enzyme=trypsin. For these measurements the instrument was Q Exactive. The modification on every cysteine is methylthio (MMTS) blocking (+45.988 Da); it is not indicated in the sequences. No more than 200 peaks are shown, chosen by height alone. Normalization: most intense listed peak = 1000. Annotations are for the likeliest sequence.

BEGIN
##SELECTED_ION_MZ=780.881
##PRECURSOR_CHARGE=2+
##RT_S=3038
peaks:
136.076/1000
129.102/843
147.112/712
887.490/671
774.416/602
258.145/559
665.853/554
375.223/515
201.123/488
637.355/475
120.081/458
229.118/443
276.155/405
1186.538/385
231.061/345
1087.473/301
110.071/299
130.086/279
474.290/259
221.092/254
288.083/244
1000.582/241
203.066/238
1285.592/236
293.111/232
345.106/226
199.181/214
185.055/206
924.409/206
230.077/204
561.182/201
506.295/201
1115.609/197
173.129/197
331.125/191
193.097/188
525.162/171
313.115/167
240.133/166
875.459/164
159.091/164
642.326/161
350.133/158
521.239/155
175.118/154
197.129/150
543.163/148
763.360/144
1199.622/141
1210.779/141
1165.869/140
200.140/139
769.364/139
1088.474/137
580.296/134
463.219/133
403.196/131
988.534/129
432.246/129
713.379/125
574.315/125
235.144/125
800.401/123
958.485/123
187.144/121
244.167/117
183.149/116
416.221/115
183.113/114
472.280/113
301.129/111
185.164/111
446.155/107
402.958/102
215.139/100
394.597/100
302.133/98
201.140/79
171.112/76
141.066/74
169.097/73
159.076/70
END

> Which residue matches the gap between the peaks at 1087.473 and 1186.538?
They sit 99.065 apart, and that matches valine (V) (residue mass 99.068).

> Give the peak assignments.
147.112 [y1 +K]; 276.155 [y2 +E]; 375.223 [y3 +V]; 474.290 [y4 +V]; 637.355 [y5 +Y]; 774.416 [y6 +H]; 887.490 [y7 +L]; 1000.582 [y8 +I]; 1115.609 [y9 +D]; 665.853 [y12++ +GGT]; 231.061 [b2 +DD]; 288.083 [b3 +G]; 345.106 [b4 +G]; 446.155 [b5 +T]; 561.182 [b6 +D]; 924.409 [b9 +ILH]; 1087.473 [b10 +Y]; 1186.538 [b11 +V]; 1285.592 [b12 +V]; 129.102 [y1-H2O]; 130.086 [y1-NH3]; 258.145 [y2-H2O]; 1199.622 [y10-NH3]; 543.163 [b6-H2O]; 203.066 [a2]; 141.066 [internal GT-H2O]; 159.076 [internal GT]; 201.123 [internal DI-CO]; 229.118 [internal DI]; 230.077 [internal DGG]; 301.129 [internal HY]; 331.125 [internal DGGT]; 110.071 [H immonium]; 136.076 [Y immonium]; 1088.474 [b10 iso1]

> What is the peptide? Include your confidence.
DDGGTDILHYVVEK [0.99]